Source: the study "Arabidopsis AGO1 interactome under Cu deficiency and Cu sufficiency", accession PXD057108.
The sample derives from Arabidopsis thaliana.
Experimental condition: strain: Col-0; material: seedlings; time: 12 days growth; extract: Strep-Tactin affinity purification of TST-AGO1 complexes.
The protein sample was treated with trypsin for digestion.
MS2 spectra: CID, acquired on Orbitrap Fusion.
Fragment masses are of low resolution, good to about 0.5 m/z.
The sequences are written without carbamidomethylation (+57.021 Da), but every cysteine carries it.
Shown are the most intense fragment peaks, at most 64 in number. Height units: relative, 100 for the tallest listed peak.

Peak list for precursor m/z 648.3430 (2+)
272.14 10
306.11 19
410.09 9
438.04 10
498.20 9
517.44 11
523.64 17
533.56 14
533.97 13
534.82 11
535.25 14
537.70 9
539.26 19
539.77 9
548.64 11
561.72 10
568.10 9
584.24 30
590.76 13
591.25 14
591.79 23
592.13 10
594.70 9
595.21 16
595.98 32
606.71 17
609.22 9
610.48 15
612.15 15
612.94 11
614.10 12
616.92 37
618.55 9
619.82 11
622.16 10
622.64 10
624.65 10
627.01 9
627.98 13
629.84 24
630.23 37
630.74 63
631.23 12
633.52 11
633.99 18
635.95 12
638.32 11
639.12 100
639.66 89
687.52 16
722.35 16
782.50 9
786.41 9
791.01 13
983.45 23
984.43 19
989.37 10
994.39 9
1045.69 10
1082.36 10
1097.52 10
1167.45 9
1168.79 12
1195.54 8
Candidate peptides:
  KAINFIQSSCK (50%)
  KALNFIQSSCK (50%)
Labelled peaks, taking the likeliest candidate: 639.12 precursor-H2O++ | 983.45 y8+ | 687.52 b6+ | 722.35 y6+ | 591.25 y5-H2O+ | 989.37 b9+ | 1167.45 y10+ | 609.22 y5+